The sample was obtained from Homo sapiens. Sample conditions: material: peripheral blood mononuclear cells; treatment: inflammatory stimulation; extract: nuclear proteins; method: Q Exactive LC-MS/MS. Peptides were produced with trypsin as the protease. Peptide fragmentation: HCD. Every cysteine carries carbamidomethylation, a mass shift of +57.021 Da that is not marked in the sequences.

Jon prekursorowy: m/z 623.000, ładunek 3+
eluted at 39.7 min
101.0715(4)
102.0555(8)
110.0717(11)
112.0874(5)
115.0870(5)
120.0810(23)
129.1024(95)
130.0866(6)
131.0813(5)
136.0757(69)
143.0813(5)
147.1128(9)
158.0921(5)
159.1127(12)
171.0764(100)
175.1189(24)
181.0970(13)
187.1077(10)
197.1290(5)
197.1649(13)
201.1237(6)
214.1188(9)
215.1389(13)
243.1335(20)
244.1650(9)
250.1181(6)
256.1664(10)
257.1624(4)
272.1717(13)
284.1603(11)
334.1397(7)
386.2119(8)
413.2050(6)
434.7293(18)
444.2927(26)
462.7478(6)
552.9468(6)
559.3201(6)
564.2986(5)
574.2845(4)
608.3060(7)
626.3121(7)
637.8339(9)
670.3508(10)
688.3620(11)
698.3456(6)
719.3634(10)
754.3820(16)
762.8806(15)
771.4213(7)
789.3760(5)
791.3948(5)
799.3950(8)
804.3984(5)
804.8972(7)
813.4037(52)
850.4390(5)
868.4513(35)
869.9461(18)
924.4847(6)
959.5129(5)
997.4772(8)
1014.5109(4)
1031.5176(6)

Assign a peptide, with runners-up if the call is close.
KITSYFLNEGSQARPR
Chance of being right: 99%

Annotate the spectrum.
101.0715 (Q immonium); 102.0555 (E immonium); 112.0874 (R-NH3 immonium); 120.0810 (F immonium); 136.0757 (Y immonium); 158.0921 (y_1-NH3+); 175.1189 (y_1+); 272.1717 (y_2+); 386.2119 (y_7++); 564.2986 (y_10++); 637.8339 (y_11++); 719.3634 (y_12++); 762.8806 (y_13++); 771.4213 (y_7+); 804.3984 (y_14-H2O++); 804.8972 (y_14-NH3++); 813.4037 (y_14++); 869.9461 (y_15++); 997.4772 (y_9-NH3+); 1014.5109 (y_9+)

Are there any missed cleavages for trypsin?
1, after K1.

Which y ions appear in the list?
y1, y2, y7, y9, y10, y11, y12, y13, y14 and y15.

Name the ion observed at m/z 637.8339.
Identity of m/z 637.8339: y_11++ - the last 11 residues (FLNEGSQARPR), charge 2+.